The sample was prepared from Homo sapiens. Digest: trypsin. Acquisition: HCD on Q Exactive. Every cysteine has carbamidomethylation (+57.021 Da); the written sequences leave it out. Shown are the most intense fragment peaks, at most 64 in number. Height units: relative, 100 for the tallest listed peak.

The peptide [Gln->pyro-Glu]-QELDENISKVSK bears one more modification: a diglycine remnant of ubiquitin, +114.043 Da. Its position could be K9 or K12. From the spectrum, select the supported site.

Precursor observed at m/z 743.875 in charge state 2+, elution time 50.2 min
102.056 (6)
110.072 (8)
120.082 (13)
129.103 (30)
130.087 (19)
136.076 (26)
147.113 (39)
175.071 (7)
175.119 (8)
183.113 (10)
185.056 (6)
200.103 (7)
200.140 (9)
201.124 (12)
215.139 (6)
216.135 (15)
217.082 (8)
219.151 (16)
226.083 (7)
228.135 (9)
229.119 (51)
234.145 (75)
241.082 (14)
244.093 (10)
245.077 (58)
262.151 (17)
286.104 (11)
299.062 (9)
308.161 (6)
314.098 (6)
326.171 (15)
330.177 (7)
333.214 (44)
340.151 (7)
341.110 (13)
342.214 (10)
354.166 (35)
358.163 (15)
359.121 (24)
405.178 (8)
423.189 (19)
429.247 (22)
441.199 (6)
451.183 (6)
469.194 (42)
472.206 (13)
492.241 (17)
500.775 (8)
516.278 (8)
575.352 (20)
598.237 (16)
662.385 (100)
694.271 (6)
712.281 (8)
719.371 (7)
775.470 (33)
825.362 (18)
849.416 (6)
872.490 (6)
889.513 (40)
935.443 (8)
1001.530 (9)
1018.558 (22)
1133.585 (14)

The modification is placed on K9, which gives [Gln->pyro-Glu]-QELDENISK[GG]VSK. The assignment to K9 agrees with y1 at 147.113, y2 at 234.145 and y3 at 333.214, while the assignment to K12 does not.

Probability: 99%
Peak annotations:
102.056  E immonium
129.103  y1-H2O
130.087  y1-NH3
147.113  y1
183.113  int. IS-H2O
200.140  int. NI-CO
201.124  int. IS
216.135  y2-H2O
217.082  int. DE-CO
226.083  int. EN-H2O
228.135  int. NI
229.119  int. LD
234.145  y2
241.082  b2
244.093  int. EN
245.077  int. DE
326.171  a3
330.177  int. SK[GG]
333.214  y3
340.151  int. ELD-H2O
341.110  int. DEN-H2O
342.214  int. K[GG]V
354.166  b3
358.163  int. ELD
359.121  int. DEN
429.247  int. SK[GG]V
441.199  a4
451.183  b4-H2O
469.194  b4
472.206  int. LDEN
500.775  y8-H2O 2+
516.278  int. SK[GG]VS
575.352  y4
598.237  b5
662.385  y5
694.271  b6-H2O
712.281  b6
775.470  y6
825.362  b7
872.490  y7-NH3
889.513  y7
1001.530  y8-NH3
1018.558  y8
1133.585  y9